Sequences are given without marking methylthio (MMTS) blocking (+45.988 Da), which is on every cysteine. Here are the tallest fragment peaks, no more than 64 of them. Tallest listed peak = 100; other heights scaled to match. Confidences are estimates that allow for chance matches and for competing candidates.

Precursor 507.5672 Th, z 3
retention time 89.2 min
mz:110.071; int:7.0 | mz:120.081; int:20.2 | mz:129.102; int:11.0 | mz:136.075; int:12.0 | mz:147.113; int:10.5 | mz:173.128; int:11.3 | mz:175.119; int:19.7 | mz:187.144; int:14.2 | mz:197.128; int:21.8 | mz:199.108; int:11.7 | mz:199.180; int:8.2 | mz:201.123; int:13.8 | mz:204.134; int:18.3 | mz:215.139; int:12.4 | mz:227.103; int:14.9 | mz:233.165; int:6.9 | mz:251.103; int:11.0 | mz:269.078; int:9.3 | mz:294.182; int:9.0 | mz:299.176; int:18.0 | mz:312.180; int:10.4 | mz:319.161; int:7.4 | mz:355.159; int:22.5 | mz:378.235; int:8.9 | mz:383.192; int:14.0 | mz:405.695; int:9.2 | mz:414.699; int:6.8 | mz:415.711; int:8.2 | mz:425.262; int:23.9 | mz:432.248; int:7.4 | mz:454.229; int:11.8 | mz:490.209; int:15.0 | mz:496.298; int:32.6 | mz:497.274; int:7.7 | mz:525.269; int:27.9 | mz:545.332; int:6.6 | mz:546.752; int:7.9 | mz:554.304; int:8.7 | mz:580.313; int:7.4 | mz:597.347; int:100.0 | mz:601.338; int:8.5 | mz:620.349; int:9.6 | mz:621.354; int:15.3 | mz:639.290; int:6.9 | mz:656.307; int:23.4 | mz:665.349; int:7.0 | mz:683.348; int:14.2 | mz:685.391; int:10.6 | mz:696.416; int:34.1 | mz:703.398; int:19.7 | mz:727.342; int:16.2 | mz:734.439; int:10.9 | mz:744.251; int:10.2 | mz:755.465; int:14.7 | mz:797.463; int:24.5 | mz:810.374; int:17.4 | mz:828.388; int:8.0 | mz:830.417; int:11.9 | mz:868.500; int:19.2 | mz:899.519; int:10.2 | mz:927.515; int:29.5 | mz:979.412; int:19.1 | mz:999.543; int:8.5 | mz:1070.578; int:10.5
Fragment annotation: {"y1+ +R": 175.119, "y3+ +HI": 425.262, "y4+ +E": 554.304, "y5+ +E": 683.348, "y6+ +F": 830.417, "y6++": 415.711, "y7+ +C": 979.412, "y7++": 490.209, "y8++ +I": 546.752, "imm H": 110.071, "imm F": 120.081}
Peptide: EDALICFEEHIR (99%)
Mods: only the fixed ones | Chemical formula: C65H101N17O21S2 | Monoisotopic mass: 1519.6799 Da | Stretches of unproven order: E1-L4, H10-I11

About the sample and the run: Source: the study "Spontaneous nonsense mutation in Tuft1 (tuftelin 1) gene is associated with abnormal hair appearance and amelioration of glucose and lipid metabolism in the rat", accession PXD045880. The material is from Rattus norvegicus. Enzyme: trypsin. Setup: Orbitrap Exploris 480, HCD.